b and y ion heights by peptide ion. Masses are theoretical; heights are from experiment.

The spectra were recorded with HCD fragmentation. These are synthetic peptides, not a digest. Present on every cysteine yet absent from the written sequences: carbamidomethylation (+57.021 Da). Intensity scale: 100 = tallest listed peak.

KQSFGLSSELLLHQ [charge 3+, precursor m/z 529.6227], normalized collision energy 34
#1 147.076, 100 y1
#2 255.655, 3 y4²⁺
#3 284.135, 28 y2
#4 397.219, 17 y3
#5 510.303, 18 y4
#6 548.283, 18 b5
#7 623.388, 17 y5
#8 661.367, 12 b6
#9 748.399, 6 b7
#10 752.430, 6 y6
#11 835.431, 3 b8
#12 839.462, 5 y7
#13 926.494, 4 y8
#14 964.473, 7 b9

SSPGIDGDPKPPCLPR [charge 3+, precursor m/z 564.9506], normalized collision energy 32
#1 175.071, 11 b2
#2 175.119, 5 y1
#3 272.172, 2 y2
#4 321.673, 5 y5²⁺
#5 329.146, 2 b4
#6 370.200, 100 y6²⁺
#7 385.256, 1 y3
#8 434.247, 4 y7²⁺
#9 442.230, 1 b5
#10 482.773, 44 y8²⁺
#11 545.286, 3 y4
#12 557.257, 2 b6
#13 568.798, 5 y10²⁺
#14 626.311, 13 y11²⁺
#15 642.339, 15 y5
#16 682.853, 6 y12²⁺
#17 711.364, 17 y13²⁺
#18 739.392, 84 y6
#19 759.890, 23 y14²⁺
#20 803.406, 1 y15²⁺
#21 964.540, 16 y8
#22 1136.588, 1 y10

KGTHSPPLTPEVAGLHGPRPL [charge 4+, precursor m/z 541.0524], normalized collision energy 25
#1 132.102, 3 y1
#2 256.135, 2 b5²⁺
#3 304.661, 5 b6²⁺
#4 338.698, 3 y6²⁺
#5 353.188, 11 b7²⁺
#6 409.730, 14 b8²⁺
#7 414.903, 52 y12³⁺
#8 424.230, 3 b4
#9 439.238, 1 b13³⁺
#10 448.586, 13 y13³⁺
#11 459.269, 1 y9²⁺
#12 460.253, 44 b9²⁺
#13 482.309, 2 y4
#14 508.804, 5 y10²⁺
#15 511.262, 10 b5
#16 518.631, 2 y15³⁺
#17 539.330, 6 y5
#18 541.626, 7 b16³⁺
#19 550.982, 27 y16³⁺
#20 573.325, 7 y11²⁺
#21 621.851, 100 y12²⁺
#22 672.375, 20 y13²⁺
#23 676.389, 4 y6
#24 677.369, 2 b20³⁺
#25 678.369, 4 y20³⁺
#26 686.865, 2 b14²⁺
#27 728.917, 5 y14²⁺
#28 777.444, 9 y15²⁺
#29 818.452, 8 b8
#30 825.970, 3 y16²⁺
#31 846.494, 1 y8
#32 917.532, 2 y9
#33 919.500, 12 b9

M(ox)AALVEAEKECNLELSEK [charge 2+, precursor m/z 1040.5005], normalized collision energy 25
#1 219.080, 79 b2
#2 363.187, 80 y3
#3 403.201, 54 b4
#4 476.271, 50 y4
#5 502.269, 100 b5
#6 631.312, 50 b6
#7 831.392, 51 b8
#8 931.464, 50 y16²⁺
#9 992.472, 63 y8
#10 1121.514, 56 y9
#11 1249.609, 67 y10
#12 1378.652, 69 y11
#13 1449.689, 55 y12
#14 1578.732, 51 y13

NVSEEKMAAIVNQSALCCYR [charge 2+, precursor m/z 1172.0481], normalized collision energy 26
#1 559.236, 13 b5
#2 658.244, 23 y4
#3 687.331, 12 b6
#4 771.328, 16 y5
#5 818.371, 51 b7
#6 889.408, 55 b8
#7 892.934, 40 y15²⁺
#8 929.397, 43 y7
#9 957.455, 43 y16²⁺
#10 960.445, 63 b9
#11 1065.492, 60 y18²⁺
#12 1073.530, 65 b10
#13 1270.567, 100 y10
#14 1383.651, 46 y11
#15 1454.688, 61 y12
#16 1525.725, 17 y13
#17 1656.766, 22 y14

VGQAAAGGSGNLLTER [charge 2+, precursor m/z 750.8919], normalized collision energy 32
#1 157.097, 14 b2
#2 175.119, 23 y1
#3 285.156, 39 b3
#4 356.193, 17 b4
#5 405.209, 11 y3
#6 427.230, 12 b5
#7 498.267, 7 b6
#8 573.299, 14 y12²⁺
#9 802.442, 12 y7
#10 889.474, 7 y8
#11 946.495, 28 y9
#12 1003.517, 100 y10
#13 1074.554, 94 y11
#14 1145.591, 68 y12
#15 1216.628, 33 y13

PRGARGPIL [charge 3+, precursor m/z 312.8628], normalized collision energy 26
#1 132.102, 54 y1
#2 245.186, 1 y2
#3 254.161, 5 b2
#4 269.664, 8 b5²⁺
#5 298.175, 41 b6²⁺
#6 346.701, 52 b7²⁺
#7 382.220, 2 b4
#8 403.243, 100 b8²⁺
#9 538.321, 1 b5
#10 595.342, 1 b6
#11 692.395, 8 b7

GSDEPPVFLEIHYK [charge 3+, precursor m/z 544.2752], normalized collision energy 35
#1 145.061, 22 b2
#2 147.113, 14 y1
#3 260.088, 13 b3
#4 310.176, 29 y2
#5 389.130, 4 b4
#6 447.235, 32 y3
#7 475.261, 2 y7²⁺
#8 486.183, 4 b5
#9 524.795, 2 y8²⁺
#10 560.319, 20 y4
#11 573.321, 24 y9²⁺
#12 621.848, 100 y10²⁺
#13 682.304, 5 b7
#14 689.362, 26 y5
#15 802.446, 27 y6
#16 949.514, 45 y7
#17 1048.583, 12 y8
#18 1145.635, 27 y9

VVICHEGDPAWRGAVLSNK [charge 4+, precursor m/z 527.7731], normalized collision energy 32
#1 147.113, 10 y1
#2 199.144, 16 b2
#3 261.156, 6 y2
#4 348.188, 7 y3
#5 400.228, 3 y11³⁺
#6 461.272, 4 y4
#7 515.793, 3 y9²⁺
#8 546.278, 22 y15³⁺
#9 551.312, 3 y10²⁺
#10 560.340, 1 y5
#11 599.621, 24 y16³⁺
#12 599.838, 100 y11²⁺
#13 637.316, 27 y17³⁺
#14 657.352, 2 y12²⁺
#15 670.339, 13 y18³⁺
#16 685.862, 12 y13²⁺
#17 688.399, 2 y7
#18 750.384, 16 y14²⁺
#19 774.872, 2 b14²⁺
#20 795.382, 2 b7
#21 818.913, 25 y15²⁺
#22 824.407, 1 b15²⁺
#23 898.928, 4 y16²⁺
#24 1030.579, 1 y9
#25 1198.669, 4 y11
#26 1370.718, 1 y13
#27 1499.760, 1 y14

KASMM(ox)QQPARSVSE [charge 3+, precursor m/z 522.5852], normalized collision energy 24
#1 148.060, 20 y1
#2 200.139, 2 b2
#3 235.092, 21 y2
#4 283.127, 4 b5²⁺
#5 287.171, 1 b3
#6 347.157, 24 b6²⁺
#7 373.196, 21 y7²⁺
#8 411.186, 31 b7²⁺
#9 418.212, 6 b4
#10 501.254, 7 y9²⁺
#11 565.247, 12 b5
#12 573.281, 2 b10²⁺
#13 574.772, 1 y10²⁺
#14 577.294, 3 y5
#15 616.797, 3 b11²⁺
#16 648.331, 3 y6
#17 666.332, 36 b12²⁺
#18 693.306, 14 b6
#19 709.848, 30 b13²⁺
#20 745.384, 100 y7
#21 821.364, 9 b7
#22 873.442, 3 y8